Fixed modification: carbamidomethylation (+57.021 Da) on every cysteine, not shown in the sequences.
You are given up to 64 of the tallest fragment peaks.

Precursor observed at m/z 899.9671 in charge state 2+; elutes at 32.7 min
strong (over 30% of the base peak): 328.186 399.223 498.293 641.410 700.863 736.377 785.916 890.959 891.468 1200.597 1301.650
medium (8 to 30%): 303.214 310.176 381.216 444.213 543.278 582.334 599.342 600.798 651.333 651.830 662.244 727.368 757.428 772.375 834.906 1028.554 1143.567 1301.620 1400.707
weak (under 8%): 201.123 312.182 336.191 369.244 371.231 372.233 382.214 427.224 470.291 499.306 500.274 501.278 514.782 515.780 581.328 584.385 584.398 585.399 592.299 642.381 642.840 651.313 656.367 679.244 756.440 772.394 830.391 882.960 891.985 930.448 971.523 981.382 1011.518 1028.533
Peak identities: 201.123 a2, 303.214 y2, 310.176 b3-18, 328.186 b3, 371.231 a4, 381.216 b4-18, 399.223 b4, 498.293 b5, 514.782 y10(2+), 581.328 b6-18, 584.385 y5, 592.299 y12-17(2+), 599.342 b6, 600.798 y12(2+), 641.410 y6, 651.333 y13(2+), 656.367 b7, 700.863 y14(2+), 727.368 y15-18(2+), 736.377 y15(2+), 756.440 y7, 785.916 y16(2+), 890.959 parent-18(2+), 891.468 parent-17(2+), 971.523 y9, 1011.518 y10-17, 1028.554 y10, 1143.567 y11, 1200.597 y12, 1301.650 y13, 1400.707 y14
Top hit: EVVAVTGDGTNDGPALKR
Reliability: near certain
Not ruled out: none found
Error: -1.4 ppm | Bonds covered: 12 of 17 | Stretches of unproven order: E1-V2, T10-N11, P14-L16, K17-R18

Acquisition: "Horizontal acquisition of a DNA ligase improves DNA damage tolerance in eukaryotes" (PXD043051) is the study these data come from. The biological source of the sample is Adineta vaga. The digest was prepared with trypsin. Tandem mass spectra were obtained on timsTOF Pro.